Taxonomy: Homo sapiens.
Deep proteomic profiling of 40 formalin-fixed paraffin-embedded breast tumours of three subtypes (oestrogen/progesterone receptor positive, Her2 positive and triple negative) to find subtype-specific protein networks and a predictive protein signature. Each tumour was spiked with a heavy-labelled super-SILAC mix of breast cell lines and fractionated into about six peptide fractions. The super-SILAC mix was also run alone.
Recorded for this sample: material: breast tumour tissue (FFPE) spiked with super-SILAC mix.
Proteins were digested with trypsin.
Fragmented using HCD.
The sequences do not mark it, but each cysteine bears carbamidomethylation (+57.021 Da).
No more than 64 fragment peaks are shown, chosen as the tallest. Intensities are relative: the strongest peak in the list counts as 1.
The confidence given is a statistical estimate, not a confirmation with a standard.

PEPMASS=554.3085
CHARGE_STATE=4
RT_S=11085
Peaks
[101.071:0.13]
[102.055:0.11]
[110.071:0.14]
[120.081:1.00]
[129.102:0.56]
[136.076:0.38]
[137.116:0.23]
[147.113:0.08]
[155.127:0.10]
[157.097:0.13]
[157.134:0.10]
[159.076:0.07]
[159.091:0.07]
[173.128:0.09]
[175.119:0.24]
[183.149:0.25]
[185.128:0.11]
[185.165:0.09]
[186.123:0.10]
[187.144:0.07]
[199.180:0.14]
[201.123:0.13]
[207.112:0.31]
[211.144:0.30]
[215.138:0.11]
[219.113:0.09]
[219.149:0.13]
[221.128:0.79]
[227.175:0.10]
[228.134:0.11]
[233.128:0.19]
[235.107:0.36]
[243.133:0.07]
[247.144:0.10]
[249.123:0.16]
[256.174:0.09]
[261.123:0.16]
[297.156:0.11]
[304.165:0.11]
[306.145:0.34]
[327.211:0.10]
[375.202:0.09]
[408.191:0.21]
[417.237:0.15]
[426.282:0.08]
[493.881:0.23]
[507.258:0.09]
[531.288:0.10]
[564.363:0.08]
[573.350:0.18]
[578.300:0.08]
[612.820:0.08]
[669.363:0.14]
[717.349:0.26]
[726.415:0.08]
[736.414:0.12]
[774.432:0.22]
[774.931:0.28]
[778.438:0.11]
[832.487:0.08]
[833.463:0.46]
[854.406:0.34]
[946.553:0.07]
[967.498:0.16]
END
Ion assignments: [(101.071, "imm. Q"), (102.055, "imm. E"), (110.071, "imm. H"), (120.081, "imm. F"), (175.119, "y1"), (221.128, "a2"), (249.123, "b2"), (306.145, "internal SFA"), (531.288, "y4"), (612.820, "y10++"), (669.363, "y11++"), (717.349, "y6"), (774.432, "y13++"), (774.931, "y13++ isotope"), (854.406, "y7"), (967.498, "y8")]
Suggested sequence: TFSFAIPLIEKLHGELQDR
Confidence in the match: 0.99
Alternative assignments: nothing close
Chemical formula: C102H160N26O29
Mass error: +9.2 ppm
Bond coverage: 9 of 18
Protein match: Nucleolar RNA helicase 2 (DDX21, Q9NR30)
Location: 237-255
Species: Homo sapiens
Order taken from the database: T1-F2, S3-I6, P7-L8, E10-K11, G14-E15, L16-D18